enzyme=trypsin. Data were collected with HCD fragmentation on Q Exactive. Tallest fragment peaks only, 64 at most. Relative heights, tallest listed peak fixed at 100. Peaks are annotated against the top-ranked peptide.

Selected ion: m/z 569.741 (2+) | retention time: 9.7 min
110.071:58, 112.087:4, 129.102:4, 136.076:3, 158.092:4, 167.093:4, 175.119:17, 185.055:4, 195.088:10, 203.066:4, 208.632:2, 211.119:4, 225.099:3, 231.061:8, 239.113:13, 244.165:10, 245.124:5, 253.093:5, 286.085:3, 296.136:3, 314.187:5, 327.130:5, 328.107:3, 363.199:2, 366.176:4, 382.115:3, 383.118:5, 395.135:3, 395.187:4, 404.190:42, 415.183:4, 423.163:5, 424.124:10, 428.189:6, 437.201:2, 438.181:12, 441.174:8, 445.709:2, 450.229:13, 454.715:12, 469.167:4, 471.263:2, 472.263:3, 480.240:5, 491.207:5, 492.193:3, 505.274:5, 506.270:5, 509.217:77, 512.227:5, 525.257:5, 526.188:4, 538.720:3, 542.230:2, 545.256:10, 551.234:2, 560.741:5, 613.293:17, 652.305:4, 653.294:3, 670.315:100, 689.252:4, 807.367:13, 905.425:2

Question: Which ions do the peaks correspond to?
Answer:
  175.119 y1
  363.199 y3
  450.229 y4
  613.293 y5
  670.315 y6
  807.367 y7
  404.190 y7++
  454.715 y8++
  512.227 y9++
  231.061 b2
  469.167 b4
  526.188 b5
  689.252 b6
  158.092 y1-NH3
  245.124 y2-NH3
  652.305 y6-H2O
  653.294 y6-NH3
  395.187 y7-H2O++
  445.709 y8-H2O++
  203.066 a2
  441.174 a4
  560.741 prec-H2O++
  167.093 int. HG-CO
  195.088 int. HG
  211.119 int. TH-CO
  239.113 int. TH
  296.136 int. THG
  110.071 imm(H)
  112.087 imm(R-NH3)
  136.076 imm(Y)

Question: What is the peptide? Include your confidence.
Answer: DDTHGYSTSR
Est. probability: 99%

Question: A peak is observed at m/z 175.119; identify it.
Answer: At m/z 175.119 the ion is y1, which denotes the last residue (R), charge 1+.

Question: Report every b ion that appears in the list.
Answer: b2, b4, b5 and b6.

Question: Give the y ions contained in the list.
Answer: y1, y3, y4, y5, y6, y7, y8 and y9.

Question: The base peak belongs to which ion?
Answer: The ion y6 gives the peak at m/z 670.315; it corresponds to the last 6 residues (GYSTSR), charge 1+.